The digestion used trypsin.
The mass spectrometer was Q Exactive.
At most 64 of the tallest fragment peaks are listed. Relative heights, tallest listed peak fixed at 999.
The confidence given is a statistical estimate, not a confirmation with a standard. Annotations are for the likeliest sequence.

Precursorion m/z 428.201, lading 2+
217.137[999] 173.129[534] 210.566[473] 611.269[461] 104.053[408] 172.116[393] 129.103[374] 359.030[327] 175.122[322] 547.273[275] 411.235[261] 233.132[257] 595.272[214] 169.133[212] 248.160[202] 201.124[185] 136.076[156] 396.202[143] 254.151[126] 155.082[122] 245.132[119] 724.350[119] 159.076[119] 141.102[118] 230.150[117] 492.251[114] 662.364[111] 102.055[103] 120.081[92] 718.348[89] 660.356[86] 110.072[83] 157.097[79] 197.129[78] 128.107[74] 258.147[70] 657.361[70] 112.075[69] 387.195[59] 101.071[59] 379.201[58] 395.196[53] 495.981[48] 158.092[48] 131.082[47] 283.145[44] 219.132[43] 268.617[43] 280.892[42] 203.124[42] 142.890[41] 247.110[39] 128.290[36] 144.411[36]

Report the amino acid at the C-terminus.
The residue is lysine (K).

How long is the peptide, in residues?
Residue count: 7.

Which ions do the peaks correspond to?
  248.160 y2
  395.196 y3
  611.269 y5
  724.350 y6
  245.132 b2
  129.103 y1-H2O
  230.150 y2-H2O
  547.273 y5-CH4SO
  660.356 y6-CH4SO
  217.137 a2
  396.202 precursor-CH4SO(2+)
  104.053 imm M

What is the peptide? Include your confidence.
#1 MLTDM[Oxidation]TK [95%]

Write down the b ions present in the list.
b2.

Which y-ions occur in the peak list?
y2, y3, y5 and y6.